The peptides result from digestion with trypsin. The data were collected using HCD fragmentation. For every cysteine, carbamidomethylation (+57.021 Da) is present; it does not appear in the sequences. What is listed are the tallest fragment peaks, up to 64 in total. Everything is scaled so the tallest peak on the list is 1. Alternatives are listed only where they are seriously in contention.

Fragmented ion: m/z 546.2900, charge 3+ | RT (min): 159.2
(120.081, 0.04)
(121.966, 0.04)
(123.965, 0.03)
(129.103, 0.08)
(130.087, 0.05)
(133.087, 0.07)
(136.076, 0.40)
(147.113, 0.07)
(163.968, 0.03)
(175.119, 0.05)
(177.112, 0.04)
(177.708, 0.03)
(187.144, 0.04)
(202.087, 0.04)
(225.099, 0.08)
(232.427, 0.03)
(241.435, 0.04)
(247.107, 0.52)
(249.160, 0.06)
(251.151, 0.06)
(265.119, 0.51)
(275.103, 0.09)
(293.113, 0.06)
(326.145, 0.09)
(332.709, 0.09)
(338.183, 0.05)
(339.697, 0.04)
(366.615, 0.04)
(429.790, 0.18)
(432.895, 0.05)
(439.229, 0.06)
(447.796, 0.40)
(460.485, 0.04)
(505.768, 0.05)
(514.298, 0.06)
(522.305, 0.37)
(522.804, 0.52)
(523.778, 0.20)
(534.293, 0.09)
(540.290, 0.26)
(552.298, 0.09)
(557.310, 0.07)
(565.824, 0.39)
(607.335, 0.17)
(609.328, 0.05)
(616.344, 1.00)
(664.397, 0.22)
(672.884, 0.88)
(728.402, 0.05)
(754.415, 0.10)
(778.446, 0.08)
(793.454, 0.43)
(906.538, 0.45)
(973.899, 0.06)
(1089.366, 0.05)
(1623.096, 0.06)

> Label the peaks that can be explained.
mz,ion
147.11,y1 +K
332.71,y5^2+
793.45,y6 +E
906.54,y7 +L
522.31,y8^2+ +H
565.82,y9^2+ +S
616.34,y10^2+ +T
672.88,y11^2+ +L
754.42,y12^2+ +Y
293.11,b2 +EY
129.10,y1-18
130.09,y1-17
557.31,y9-17^2+
607.34,y10-18^2+
275.10,b2-18
265.12,a2
540.29,precursor-18^3+
225.10,int SH
251.15,int HL
326.15,int TSH
338.18,int SHL
439.23,int LTSH
120.08,imm. F
136.08,imm. Y

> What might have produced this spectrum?
EYLTSHLEIRFTK, 90%

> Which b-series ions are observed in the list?
b2.